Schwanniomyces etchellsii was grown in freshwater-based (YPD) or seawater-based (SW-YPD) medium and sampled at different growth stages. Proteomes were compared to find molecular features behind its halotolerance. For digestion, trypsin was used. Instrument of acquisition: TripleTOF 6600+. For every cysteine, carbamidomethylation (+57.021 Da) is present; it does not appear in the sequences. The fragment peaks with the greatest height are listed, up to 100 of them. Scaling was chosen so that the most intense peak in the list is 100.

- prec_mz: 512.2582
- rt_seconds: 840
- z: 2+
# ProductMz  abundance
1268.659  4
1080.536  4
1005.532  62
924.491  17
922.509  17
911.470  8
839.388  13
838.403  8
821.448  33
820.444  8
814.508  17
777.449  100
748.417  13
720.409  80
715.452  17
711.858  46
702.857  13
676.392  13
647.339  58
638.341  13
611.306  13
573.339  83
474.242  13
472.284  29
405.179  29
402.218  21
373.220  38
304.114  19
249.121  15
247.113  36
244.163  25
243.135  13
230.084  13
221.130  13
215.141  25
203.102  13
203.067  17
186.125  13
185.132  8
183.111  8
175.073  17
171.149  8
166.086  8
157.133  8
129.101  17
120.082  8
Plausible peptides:
#1 SDTFTVPTR, 99%
Modifications: none | Chemical formula: C44H70N12O16 | Matched intensity: 33% | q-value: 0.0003 | Order not shown by the fragments: S1-D2, P7-R9
Identified fragments:
573.339: y5+
720.409: y6+
373.220: y3+
821.448: y7+
472.284: y4+
402.218: y7-H2O++
304.114: b3+
175.073: a2+
203.067: b2+
120.082: F immonium